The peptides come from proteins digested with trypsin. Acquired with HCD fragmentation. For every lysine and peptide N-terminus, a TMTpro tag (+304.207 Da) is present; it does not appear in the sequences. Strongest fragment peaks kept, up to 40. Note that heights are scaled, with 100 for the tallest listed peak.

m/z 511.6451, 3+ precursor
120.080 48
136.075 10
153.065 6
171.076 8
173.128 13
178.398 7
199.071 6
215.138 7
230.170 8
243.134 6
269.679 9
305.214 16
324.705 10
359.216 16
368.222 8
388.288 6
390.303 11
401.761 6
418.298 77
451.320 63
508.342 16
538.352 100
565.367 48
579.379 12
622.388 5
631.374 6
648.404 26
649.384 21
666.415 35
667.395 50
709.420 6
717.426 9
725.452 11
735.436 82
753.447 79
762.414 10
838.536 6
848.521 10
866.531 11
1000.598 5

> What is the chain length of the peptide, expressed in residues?
The peptide is 8 residues long.

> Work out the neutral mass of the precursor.
Computed: 1531.913 Da. Method: (m/z − 1.00728) × 3.

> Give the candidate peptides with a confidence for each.
LFTSLESK (prob. 0.99)

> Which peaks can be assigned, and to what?
immonium F 120.08 | int(LE-28) 215.14 | int(LE) 243.13 | y2^2 269.68 | cleaved tag 305.21 | a1 390.30 | b1 418.30 | y1 451.32 | y2 538.35 | b2 565.37 | b3-18 648.40 | y3-18 649.38 | b3 666.42 | y3 667.40 | a4 725.45 | b4-18 735.44 | b4 753.45 | a5 838.54 | b5-18 848.52 | b5 866.53

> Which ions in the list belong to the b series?
b1, b2, b3, b4 and b5.

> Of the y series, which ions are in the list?
y1, y2 and y3.

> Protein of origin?
Deadenylation-dependent mRNA-decapping factor PAT1 (PAT1, P25644), residues 669 to 676.